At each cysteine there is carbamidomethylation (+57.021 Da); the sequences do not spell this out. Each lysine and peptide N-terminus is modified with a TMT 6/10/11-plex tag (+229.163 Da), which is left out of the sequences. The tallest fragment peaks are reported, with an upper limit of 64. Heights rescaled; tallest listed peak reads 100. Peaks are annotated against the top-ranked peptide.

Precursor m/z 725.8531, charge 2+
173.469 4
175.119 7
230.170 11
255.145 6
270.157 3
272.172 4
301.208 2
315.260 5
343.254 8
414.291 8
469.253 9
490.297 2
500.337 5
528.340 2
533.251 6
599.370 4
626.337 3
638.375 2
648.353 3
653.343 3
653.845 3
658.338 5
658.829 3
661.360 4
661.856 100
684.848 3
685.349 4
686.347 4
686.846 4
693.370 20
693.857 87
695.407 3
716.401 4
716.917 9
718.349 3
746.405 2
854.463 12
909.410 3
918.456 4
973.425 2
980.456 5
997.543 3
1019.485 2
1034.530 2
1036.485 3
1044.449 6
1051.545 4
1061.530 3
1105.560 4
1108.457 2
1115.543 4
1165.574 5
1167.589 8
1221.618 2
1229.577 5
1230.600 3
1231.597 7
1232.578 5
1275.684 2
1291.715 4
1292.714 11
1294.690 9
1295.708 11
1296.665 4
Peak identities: 175.119 is y1+, 272.172 is y2+, 533.251 is y4+, 1108.457 is y10+, 343.254 is b1+, 414.291 is b2+, 528.340 is b3+, 599.370 is b4+, 746.405 is b5+, 918.456 is b7+, 255.145 is y2-NH3+, 469.253 is y4-CH4SO+, 1044.449 is y10-CH4SO+, 854.463 is b7-CH4SO+, 1115.543 is b9-CH4SO+, 315.260 is a1+, 500.337 is a3+, 693.857 is prec-CH4SO++, 230.170 is tag ion
What it could be:
1) LANAM[+15.9949]GDM[+15.9949]NPR: 0.90
PTMs: oxidation on M5 and oxidation on M8; Monoisotopic mass: 1449.6907 Da; Precursor mass error: +0.6 ppm; Backbone bonds with an ion: 8 of 10; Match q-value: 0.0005; Observed mass: 1449.692 Da; Residues the ladder does not order: G6-D7, M8-N9

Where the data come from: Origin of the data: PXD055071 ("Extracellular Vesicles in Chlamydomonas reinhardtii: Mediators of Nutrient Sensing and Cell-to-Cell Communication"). organism=Chlamydomonas reinhardtii. Recorded for this sample: material: extracellular vesicles from culture medium. Protein cleavage by trypsin. Fragment spectra were generated by HCD and measured on Orbitrap Fusion.